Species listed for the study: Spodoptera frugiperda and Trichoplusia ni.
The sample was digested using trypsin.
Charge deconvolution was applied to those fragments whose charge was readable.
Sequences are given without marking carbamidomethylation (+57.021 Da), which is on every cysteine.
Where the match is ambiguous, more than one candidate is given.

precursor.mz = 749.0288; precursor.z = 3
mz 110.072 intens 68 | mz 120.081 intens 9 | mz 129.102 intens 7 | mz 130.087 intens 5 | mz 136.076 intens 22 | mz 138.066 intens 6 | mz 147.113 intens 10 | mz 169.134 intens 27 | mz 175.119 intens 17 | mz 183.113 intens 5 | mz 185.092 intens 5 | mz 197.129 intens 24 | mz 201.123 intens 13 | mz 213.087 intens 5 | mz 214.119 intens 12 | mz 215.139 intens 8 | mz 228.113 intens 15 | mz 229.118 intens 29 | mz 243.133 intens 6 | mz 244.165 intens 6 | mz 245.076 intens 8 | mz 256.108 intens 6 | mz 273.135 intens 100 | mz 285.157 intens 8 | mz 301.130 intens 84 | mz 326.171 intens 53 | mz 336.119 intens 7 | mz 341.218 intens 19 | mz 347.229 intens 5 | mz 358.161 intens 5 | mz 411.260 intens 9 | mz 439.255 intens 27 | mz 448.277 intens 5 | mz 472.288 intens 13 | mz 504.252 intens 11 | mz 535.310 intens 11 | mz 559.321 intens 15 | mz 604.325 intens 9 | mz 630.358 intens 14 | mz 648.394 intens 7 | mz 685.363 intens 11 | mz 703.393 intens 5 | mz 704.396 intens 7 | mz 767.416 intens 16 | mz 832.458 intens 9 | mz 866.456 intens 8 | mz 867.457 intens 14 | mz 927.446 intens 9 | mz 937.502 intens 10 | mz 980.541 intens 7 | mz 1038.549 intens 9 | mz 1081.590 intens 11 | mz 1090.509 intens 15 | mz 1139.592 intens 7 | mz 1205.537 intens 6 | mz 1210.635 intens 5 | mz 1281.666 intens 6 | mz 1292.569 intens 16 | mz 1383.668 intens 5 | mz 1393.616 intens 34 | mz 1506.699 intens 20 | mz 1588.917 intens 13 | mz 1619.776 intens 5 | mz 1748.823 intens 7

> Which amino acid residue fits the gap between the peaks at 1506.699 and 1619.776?
The peaks are 113.077 apart, matching leucine or isoleucine (L/I) with residue mass 113.084.

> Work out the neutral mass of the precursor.
That works out to 2244.065 Da: (m/z − 1.00728) × 3.

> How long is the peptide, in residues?
The peptide is 19 residues long.

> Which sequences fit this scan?
HYPVEIITSDYCHASPSIR 99%

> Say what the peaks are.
{"a2": 273.135, "b2": 301.130, "imm. H": 110.072, "int PVE": 326.171, "y12": 1393.616, "int VE": 229.118, "int PV-CO": 169.134, "int PVEI": 439.255, "int PV": 197.129, "imm. Y": 136.076, "y13": 1506.699, "y1": 175.119, "y7": 767.416, "y11": 1292.569, "y9": 1090.509, "y5": 559.321, "y6": 630.358, "y4": 472.288, "int SI": 201.123, "y8": 927.446, "int IT": 215.139, "y15": 1748.823, "y10": 1205.537, "int EI": 243.133, "int SI-H2O": 183.113, "int SP": 185.092, "y14": 1619.776}

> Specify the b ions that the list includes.
b2.

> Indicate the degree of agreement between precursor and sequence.
Error +0.5 ppm vs. calculated m/z 749.0284.